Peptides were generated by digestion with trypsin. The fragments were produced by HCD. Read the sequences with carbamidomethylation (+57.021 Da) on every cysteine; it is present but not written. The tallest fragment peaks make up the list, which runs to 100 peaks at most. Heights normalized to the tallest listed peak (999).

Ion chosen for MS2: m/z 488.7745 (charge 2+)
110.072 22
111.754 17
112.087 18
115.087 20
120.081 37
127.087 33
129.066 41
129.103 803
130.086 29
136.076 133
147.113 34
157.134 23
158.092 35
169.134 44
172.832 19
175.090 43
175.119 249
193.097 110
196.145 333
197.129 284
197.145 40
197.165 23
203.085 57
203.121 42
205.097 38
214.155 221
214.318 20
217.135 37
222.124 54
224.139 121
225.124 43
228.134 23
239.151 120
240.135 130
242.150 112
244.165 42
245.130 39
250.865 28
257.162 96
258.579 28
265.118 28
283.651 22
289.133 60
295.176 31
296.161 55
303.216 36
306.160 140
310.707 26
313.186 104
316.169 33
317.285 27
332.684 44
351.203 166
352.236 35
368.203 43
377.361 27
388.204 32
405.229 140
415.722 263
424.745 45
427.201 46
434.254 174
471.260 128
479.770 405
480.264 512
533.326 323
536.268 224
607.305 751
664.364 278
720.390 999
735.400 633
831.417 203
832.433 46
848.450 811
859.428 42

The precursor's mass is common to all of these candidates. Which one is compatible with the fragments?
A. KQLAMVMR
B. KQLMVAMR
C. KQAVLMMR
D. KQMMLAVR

(A)

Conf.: very strong
Ions assigned:
* 112.087 = imm(R-NH3)
* 158.092 = y1-NH3
* 175.090 = internal AM-CO
* 175.119 = y1
* 203.085 = internal AM
* 214.155 = internal QL-CO
* 239.151 = b2-H2O
* 240.135 = b2-NH3
* 242.150 = internal QL
* 257.162 = b2
* 289.133 = y2-NH3
* 306.160 = y2
* 313.186 = internal QLA
* 316.169 = internal LAM
* 352.236 = b3-H2O
* 388.204 = y3-NH3
* 405.229 = y3
* 479.770 = prec-H2O²⁺
* 480.264 = prec-NH3²⁺
* 536.268 = y4
* 607.305 = y5
* 720.390 = y6
* 831.417 = y7-NH3
* 848.450 = y7